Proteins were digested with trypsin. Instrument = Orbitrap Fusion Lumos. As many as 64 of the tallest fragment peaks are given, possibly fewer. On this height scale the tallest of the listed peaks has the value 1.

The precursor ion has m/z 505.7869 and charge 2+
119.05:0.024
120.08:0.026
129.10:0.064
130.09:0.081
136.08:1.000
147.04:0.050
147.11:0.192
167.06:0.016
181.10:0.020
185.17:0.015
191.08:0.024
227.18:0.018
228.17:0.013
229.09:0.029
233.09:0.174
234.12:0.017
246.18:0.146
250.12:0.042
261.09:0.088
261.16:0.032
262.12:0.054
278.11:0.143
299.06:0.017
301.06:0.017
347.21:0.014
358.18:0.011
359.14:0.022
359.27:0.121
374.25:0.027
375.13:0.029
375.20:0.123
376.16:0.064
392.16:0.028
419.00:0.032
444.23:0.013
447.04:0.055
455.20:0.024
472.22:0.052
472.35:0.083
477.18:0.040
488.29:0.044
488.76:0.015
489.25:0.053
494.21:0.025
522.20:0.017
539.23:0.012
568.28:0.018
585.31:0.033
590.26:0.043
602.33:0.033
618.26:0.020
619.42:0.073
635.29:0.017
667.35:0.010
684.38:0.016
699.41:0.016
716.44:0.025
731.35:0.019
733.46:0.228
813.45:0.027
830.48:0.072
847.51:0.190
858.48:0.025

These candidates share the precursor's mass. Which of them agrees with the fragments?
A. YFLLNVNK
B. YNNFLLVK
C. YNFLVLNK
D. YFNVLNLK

B, YNNFLLVK. Counting the matched b and y ions gives 3 for A, 10 for B, 6 for C and 3 for D.

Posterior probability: 99%
Annotated peaks: {"120.08": "imm. F", "129.10": "y1-H2O+", "130.09": "y1-NH3+", "136.08": "imm. Y", "147.11": "y1+", "227.18": "internal LL", "228.17": "y2-H2O+", "229.09": "internal NN", "234.12": "internal NF-CO", "246.18": "y2+", "250.12": "a2+", "261.09": "b2-NH3+", "261.16": "internal FL", "262.12": "internal NF", "278.11": "b2+", "359.27": "y3+", "374.25": "internal FLL", "375.13": "b3-NH3+", "375.20": "internal NFL", "376.16": "internal NNF", "392.16": "b3+", "472.35": "y4+", "488.29": "internal NFLL", "489.25": "internal NNFL", "522.20": "b4-NH3+", "539.23": "b4+", "619.42": "y5+", "635.29": "b5-NH3+", "716.44": "y6-NH3+", "733.46": "y6+", "830.48": "y7-NH3+", "847.51": "y7+"}